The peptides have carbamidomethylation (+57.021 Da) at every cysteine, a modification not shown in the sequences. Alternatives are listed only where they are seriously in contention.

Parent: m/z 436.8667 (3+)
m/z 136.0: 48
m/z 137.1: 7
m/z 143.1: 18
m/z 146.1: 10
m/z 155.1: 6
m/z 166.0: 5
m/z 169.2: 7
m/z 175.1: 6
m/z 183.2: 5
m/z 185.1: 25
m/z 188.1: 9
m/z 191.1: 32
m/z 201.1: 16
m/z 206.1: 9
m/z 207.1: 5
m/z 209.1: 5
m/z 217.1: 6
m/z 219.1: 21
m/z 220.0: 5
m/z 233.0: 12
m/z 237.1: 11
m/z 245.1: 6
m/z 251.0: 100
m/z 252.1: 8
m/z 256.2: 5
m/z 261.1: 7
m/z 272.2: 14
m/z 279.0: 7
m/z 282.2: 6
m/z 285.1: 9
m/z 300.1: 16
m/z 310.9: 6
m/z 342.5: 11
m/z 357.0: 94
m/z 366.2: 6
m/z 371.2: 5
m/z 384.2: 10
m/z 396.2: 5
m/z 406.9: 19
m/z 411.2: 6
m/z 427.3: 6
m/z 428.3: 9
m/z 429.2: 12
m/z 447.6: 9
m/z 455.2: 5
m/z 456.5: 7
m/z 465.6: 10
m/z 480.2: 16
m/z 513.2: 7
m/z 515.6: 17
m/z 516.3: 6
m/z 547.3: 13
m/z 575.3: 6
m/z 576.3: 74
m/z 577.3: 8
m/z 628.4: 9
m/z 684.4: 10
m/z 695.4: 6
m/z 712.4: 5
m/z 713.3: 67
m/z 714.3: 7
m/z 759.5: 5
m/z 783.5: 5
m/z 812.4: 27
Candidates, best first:
* DYAFVHFEDR(+10.01)	near certain
PTMs: a heavy SILAC label on R10
Formula: C54[13C]6H79N11[15N]4O18
Calculated monoisotopic mass: 1307.5810 Da
Mass error: -2.1 ppm
Explained intensity: 58%
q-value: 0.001
Source protein: Heterogeneous nuclear ribonucleoprotein R (HNRNPR, O43390)
Position in protein: 375-384
Protein's organism: Homo sapiens
Observed mass: 1307.578 Da
Order not fixed by the main ion series: D1-Y2
Fragment matches: 251.0 is a2; 357.0 is y5++; 576.3 is y4; 713.3 is y5; 136.0 is immonium Y; 812.4 is y6; 185.1 is y1; 406.9 is y6++; 515.6 is y8++; 300.1 is y2; 480.2 is y7++; 429.2 is y3; 577.3 is y4 M+1; 279.0 is b2; 714.3 is y5 M+1; 261.1 is b2-H2O; 282.2 is y2-H2O; 411.2 is y3-H2O

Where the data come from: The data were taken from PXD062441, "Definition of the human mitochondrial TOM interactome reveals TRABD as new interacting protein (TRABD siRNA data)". Sample species: Homo sapiens. Recorded for this sample: strain: HEK293 Flp-In T-REx; material: whole cell lysate; medium: SILAC DMEM high glucose with 10% dialyzed FBS; time: 72 h after siRNA transfection; silac mix: TRABD siRNA versus non-targeting siRNA. The protease used was trypsin. These are HCD spectra acquired on Orbitrap Ascend. Expect fragment mass errors of up to 0.5 m/z.